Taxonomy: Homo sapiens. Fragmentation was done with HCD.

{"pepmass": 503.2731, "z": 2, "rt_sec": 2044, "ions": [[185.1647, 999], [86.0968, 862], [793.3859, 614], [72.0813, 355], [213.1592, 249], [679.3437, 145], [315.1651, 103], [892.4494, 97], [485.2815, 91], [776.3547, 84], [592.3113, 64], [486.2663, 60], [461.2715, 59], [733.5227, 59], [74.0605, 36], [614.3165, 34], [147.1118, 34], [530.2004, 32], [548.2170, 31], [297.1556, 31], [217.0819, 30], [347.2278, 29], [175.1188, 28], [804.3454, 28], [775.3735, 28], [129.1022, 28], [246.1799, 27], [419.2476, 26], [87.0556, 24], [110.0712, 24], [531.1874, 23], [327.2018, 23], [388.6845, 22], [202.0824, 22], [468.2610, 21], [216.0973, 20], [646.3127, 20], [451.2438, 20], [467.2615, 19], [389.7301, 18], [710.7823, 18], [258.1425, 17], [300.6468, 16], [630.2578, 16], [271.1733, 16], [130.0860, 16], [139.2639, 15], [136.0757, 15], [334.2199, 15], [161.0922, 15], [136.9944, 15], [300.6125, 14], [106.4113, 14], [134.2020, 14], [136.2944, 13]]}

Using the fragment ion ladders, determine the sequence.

Precursor m/z 503.2731, charge 2+, neutral mass 1004.532 Da.

y ladder (C-terminus first), start = water + proton (19.018):
y1 147.1118: +128.0940 = K
y2 246.1799: +99.0681 = V
y3 347.2278: +101.0479 = T
y4 461.2715: +114.0437 = N
y5 592.3113: +131.0398 = M
y6 679.3437: +87.0324 = S
y7 793.3859: +114.0422 = N
y8 892.4494: +99.0635 = V
Gap between the last y ion and the whole peptide (MH+): 113.09 = L/I

b ladder, read from the N-terminal end, beginning with a proton (1.007):
b2 213.1592: +212.1519 = a gap consistent with L/I + V
b3 327.2018: +114.0426 = N

LVNSMNTVK matches; calculated mass 1004.532 Da. These steps cannot tell L from I.

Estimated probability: 99%
Peaks accounted for: 147.1118 y1; 246.1799 y2; 347.2278 y3; 461.2715 y4; 592.3113 y5; 679.3437 y6; 793.3859 y7; 892.4494 y8; 213.1592 b2; 327.2018 b3; 129.1022 y1-H2O; 130.0860 y1-NH3; 775.3735 y7-H2O; 776.3547 y7-NH3; 388.6845 y7-NH3++; 185.1647 a2; 202.0824 internal NS; 216.0973 internal NT; 297.1556 internal NTV-H2O; 315.1651 internal NTV; 72.0813 V immonium; 74.0605 T immonium; 86.0968 L/I immonium; 87.0556 N immonium